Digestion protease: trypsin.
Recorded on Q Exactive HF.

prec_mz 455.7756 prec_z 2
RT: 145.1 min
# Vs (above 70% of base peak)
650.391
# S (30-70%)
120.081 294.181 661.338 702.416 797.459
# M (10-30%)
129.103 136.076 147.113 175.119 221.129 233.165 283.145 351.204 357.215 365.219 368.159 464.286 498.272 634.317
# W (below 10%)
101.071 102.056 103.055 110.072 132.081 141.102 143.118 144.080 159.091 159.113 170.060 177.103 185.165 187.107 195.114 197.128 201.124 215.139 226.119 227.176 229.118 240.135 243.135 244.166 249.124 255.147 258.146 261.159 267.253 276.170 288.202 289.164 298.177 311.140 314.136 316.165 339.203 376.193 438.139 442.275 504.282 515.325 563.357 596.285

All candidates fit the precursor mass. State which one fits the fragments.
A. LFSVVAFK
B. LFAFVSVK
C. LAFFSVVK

Option A. Match counts for b and y ions: 8 for A, 4 for B and 2 for C.

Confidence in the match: 0.99
Peak assignments: 147.113 (y1 +K), 294.181 (y2 +F), 365.219 (y3 +A), 464.286 (y4 +V), 563.357 (y5 +V), 650.391 (y6 +S), 797.459 (y7 +F), 261.159 (b2 +LF), 129.103 (y1-H2O), 276.170 (y2-H2O), 233.165 (a2), 159.113 (SV-CO internal), 187.107 (SV internal), 357.215 (SVVA internal), 120.081 (F immonium)